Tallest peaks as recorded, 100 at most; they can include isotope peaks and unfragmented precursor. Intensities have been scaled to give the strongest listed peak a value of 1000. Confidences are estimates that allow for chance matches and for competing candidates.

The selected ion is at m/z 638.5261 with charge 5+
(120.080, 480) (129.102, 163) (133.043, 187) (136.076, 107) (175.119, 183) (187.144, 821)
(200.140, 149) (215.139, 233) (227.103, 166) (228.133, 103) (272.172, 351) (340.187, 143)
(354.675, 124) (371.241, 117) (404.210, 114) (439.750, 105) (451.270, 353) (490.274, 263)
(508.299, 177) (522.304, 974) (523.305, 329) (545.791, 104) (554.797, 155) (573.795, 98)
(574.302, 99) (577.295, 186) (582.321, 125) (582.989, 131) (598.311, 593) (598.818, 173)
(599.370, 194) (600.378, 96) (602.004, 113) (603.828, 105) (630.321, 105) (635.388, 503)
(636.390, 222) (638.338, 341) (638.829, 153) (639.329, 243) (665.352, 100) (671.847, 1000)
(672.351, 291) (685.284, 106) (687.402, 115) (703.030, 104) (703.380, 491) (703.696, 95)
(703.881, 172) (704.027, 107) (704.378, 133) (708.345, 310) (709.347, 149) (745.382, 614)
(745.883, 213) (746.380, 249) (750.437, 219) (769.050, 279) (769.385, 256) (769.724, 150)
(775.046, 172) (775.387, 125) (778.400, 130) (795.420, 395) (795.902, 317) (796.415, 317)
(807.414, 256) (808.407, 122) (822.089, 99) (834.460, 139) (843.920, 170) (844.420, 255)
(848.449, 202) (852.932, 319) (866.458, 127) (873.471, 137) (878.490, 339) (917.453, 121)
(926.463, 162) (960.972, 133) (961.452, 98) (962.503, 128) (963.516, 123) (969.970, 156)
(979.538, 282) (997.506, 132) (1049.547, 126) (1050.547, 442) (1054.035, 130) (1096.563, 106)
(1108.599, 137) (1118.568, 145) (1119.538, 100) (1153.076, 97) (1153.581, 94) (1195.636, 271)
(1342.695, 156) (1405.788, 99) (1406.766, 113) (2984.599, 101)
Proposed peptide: N(deam)SKPVHTTILNPHIHLMGDESAC(cam)IAYIR
Est. probability: 85%
Precursor mass error: +1.1 ppm; Explained intensity: 25%; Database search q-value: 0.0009; Source protein: Calcium/calmodulin-dependent protein kinase type II subunit alpha (Camk2a, P11275); Location: 406-433; Species: Rattus norvegicus; Measured neutral mass: 3187.594 Da; Order not fixed by the main ion series: N1-I9, L10-N11, P12-L16, M17-D19, Y26-I27
Assignments:
133.04 → imm C(cam)
136.08 → imm Y
175.12 → y1+
451.27 → y3+
490.27 → b9++
522.30 → y4+
523.31 → y4+ 13C
602.00 → b16+++
603.83 → b11++
635.39 → y5+
636.39 → y5+ 13C
703.03 → b19+++
775.05 → b21+++
775.39 → b21+++ 13C
778.40 → y6-NH3+
795.42 → y6+
866.46 → y7+
962.50 → b9-NH3+
979.54 → b9+
1054.04 → b19++
1096.56 → y19-H2O++
1118.57 → b20++
1153.08 → b21-H2O++
1153.58 → b21-H2O++ 13C

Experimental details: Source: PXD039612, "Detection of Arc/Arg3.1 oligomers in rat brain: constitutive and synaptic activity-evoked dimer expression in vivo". Sample species: Rattus norvegicus. The peptides come from proteins digested with trypsin. Instrument: Orbitrap Exploris 480, HCD.